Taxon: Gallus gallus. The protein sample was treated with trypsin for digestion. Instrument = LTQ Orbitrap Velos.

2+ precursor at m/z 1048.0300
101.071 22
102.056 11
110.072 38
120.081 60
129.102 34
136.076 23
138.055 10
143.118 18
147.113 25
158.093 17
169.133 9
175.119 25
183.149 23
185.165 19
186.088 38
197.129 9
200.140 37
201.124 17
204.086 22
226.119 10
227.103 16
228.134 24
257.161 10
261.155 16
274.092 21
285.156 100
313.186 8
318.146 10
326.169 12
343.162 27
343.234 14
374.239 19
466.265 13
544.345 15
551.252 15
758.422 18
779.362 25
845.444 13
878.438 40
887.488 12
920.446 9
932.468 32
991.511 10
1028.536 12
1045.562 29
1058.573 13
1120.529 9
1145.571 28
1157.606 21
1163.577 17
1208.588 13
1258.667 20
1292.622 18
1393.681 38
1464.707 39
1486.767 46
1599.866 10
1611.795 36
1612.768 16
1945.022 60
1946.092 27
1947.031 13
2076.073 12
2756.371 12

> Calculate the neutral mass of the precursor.
The m/z less the proton mass (1.00728), all multiplied by 2, is 2094.045 Da.

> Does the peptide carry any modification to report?
Nope.

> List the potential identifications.
1. LPSSVFATEFEEDVGLLNK 95%

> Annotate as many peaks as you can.
147.113 y1, 261.155 y2, 374.239 y3, 544.345 y5, 887.488 y8, 1163.577 y10, 1292.622 y11, 1393.681 y12, 1464.707 y13, 1611.795 y14, 991.511 y18++, 932.468 b9, 1208.588 b11, 129.102 y1-H2O, 1145.571 y10-H2O, 466.265 b5-H2O, 183.149 a2, 102.056 immonium E, 120.081 immonium F

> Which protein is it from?
Protein LTV1 homolog (LTV1, A0A8V0XTG6), residues 177 to 195.

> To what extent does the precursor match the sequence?
By calculation the m/z is 1048.0333, which means an error of -3.2 ppm.

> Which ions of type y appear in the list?
y1, y2, y3, y5, y8, y10, y11, y12, y13, y14 and y18.